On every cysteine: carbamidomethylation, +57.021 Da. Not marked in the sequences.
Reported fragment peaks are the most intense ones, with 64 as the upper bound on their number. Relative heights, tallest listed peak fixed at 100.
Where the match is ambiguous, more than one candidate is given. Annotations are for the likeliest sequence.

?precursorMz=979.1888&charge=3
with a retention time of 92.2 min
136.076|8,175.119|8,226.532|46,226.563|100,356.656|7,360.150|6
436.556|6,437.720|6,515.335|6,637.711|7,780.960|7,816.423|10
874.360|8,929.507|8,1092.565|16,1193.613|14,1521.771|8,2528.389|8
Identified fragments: {"y1": 175.119, "y5": 515.335, "y8": 816.423, "y9": 929.507, "y10": 1092.565, "y11": 1193.613, "y14": 1521.771, "Imm-Y": 136.076}
Peptide candidates:
  VQDKGFLNTAVIQSQITYIDGEAGVLR, 90%
Modified residues: none
Formula: C130H211N35O42
Calculated mass: 2934.5451 Da
Mass error: -0.2 ppm
Bonds covered: 7 of 26
Source protein: Citrate synthase (FOMPIDRAFT_133217, S8E8T8)
Observed mass: 2934.545 Da
Order taken from the database: V1-Q13, S14-I16, D20-E22, A23-L26

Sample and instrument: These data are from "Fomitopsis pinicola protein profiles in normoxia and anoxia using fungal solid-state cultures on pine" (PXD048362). The sample material stems from Fomitopsis pinicola. Proteins were cut into peptides with trypsin. What were the spectra measured on? Orbitrap Exploris 480.